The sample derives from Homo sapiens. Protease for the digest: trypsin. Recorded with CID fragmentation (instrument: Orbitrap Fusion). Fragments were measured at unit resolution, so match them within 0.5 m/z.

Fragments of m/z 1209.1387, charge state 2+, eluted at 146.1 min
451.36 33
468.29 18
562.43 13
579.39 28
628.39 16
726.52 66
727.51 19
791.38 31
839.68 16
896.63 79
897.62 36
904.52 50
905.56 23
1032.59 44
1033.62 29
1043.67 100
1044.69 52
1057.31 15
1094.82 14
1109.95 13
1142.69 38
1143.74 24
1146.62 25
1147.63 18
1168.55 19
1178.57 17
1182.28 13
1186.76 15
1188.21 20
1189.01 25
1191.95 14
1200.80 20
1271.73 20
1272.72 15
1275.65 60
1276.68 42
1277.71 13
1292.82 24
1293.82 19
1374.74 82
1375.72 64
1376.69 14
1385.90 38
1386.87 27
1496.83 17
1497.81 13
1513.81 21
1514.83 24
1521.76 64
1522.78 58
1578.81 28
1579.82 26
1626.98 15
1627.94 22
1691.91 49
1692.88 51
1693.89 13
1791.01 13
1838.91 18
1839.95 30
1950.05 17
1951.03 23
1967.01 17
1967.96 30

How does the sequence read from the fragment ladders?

For precursor m/z 1209.1387 and charge 2+: neutral mass 2416.263 Da.

y series | from C-terminus | start H2O + H+ (19.018):
y1 451.36: +432.34 = K(+304.21)
y2 579.39: +128.03 = Q
y3 726.52: +147.13 = F
y4 839.68: +113.16 = L/I
y5 896.63: +56.95 = G
y6 1043.67: +147.04 = F
y7 1142.69: +99.02 = V
y8 1271.73: +129.04 = E
y9 1385.90: +114.17 = N
y10 1513.81: +127.91 = Q
y11 1626.98: +113.17 = L/I
y13 1950.05: +323.07 = a gap that may be C(+57.02) + Y, or H + W (this step gives no order)
The whole peptide (MH+) lies 467.22 above the last y ion, matching Y with the terminal +304.21

b series, read from the N-terminus, beginning at a proton (1.007):
b1 468.29: +467.28 = Y with the terminal +304.21
b2 628.39: +160.10 = C(+57.02)
b3 791.38: +162.99 = Y
b4 904.52: +113.14 = L/I
b5 1032.59: +128.07 = Q
b6 1146.62: +114.03 = N
b7 1275.65: +129.03 = E
b8 1374.74: +99.09 = V
b9 1521.76: +147.02 = F
b10 1578.81: +57.05 = G
b11 1691.91: +113.10 = L/I
b12 1838.91: +147.00 = F
b13 1967.01: +128.10 = Q
From: last b ion; to: whole peptide (MH+ - H2O); difference: 432.25 = K(+304.21)

The peptide assignment is [TMTpro]-YC[Carbamidomethyl]YLQNEVFGLFQK[TMTpro], for which the calculated mass is 2416.275 Da. Note that the steps do not separate L from I.

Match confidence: 0.99
Assigned peaks:
y6	1043.67
b8	1374.74
y5	896.63
y3	726.52
b9	1521.76
b8 isotope	1375.72
b7	1275.65
b9 isotope	1522.78
y6 isotope	1044.69
b11 isotope	1692.88
b4	904.52
b11	1691.91
b5	1032.59
b7 isotope	1276.68
y9	1385.90
y7	1142.69
y5 isotope	897.62
y1	451.36
b3	791.38
b5 isotope	1033.62
b10	1578.81
y2	579.39
y9 isotope	1386.87
b10 isotope	1579.82
b6	1146.62
y10 isotope	1514.83
y7 isotope	1143.74
y13 isotope	1951.03
b4 isotope	905.56
y10	1513.81
y8	1271.73
y3 isotope	727.51
b12	1838.91
b1	468.29
b6 isotope	1147.63
y10-NH3	1496.83
b13	1967.01
y13	1950.05
b2	628.39
y4	839.68
y11	1626.98
y8 isotope	1272.72
y2-NH3	562.43
y10-NH3 isotope	1497.81